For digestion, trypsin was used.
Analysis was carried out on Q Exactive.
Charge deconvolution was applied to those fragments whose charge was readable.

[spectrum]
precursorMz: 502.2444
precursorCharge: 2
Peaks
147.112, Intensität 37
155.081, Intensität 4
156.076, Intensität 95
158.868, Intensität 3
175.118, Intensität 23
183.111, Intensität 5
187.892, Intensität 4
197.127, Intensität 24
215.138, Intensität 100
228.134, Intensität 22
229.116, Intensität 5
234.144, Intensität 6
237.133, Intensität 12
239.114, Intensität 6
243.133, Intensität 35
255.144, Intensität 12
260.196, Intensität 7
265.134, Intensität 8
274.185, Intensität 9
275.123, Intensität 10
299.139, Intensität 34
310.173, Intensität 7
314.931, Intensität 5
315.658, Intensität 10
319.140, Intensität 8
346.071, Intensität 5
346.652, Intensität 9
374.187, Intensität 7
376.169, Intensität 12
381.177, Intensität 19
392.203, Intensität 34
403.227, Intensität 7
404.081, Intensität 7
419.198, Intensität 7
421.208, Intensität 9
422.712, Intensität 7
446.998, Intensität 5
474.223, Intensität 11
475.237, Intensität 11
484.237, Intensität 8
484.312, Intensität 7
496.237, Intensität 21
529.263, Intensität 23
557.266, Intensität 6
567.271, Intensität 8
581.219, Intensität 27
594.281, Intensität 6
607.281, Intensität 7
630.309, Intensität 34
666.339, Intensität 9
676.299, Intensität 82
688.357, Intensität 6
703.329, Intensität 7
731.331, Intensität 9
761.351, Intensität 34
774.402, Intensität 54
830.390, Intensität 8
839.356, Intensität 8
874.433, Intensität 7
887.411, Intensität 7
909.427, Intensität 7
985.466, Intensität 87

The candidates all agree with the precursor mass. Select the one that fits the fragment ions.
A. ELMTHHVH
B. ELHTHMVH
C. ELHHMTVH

(A)
How many b and y ions does each candidate match? 11 for A, 6 for B and 6 for C.

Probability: 99%
Annotated peaks: 156.076 [y1], 215.138 [a2], 237.133 [y2-H2O], 243.133 [b2], 255.144 [y2], 265.134 [y4++], 315.658 [y5++], 376.169 [THH internal], 381.177 [y6++], 392.203 [y3], 475.237 [THHV internal], 529.263 [y4], 630.309 [y5], 731.331 [b6-H2O], 761.351 [y6], 830.390 [b7-H2O], 874.433 [y7]